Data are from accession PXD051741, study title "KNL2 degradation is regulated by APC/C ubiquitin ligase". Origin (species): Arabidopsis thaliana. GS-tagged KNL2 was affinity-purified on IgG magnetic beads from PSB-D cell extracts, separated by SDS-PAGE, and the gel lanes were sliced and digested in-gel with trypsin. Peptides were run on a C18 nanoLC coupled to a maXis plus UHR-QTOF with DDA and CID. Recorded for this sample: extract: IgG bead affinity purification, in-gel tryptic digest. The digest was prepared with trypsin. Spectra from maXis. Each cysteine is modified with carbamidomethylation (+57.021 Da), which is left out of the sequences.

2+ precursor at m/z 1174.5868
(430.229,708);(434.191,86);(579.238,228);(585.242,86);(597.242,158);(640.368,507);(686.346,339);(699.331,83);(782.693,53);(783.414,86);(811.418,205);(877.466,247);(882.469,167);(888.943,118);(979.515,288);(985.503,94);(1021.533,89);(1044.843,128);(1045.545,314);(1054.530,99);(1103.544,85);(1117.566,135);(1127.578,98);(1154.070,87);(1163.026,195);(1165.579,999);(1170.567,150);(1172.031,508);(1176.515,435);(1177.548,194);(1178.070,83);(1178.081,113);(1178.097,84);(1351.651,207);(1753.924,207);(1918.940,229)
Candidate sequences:
1. DGSPLDLLSVHETSQEPLPEGK [60%]
Precursor neutral mass: 2347.159 Da
Annotation: 1165.579 is p-H2O²⁺ | 430.229 is y4 | 640.368 is y6 | 979.515 is b10-H2O | 1918.940 is b18 | 1351.651 is y12 | 811.418 is b8 | 882.469 is y16²⁺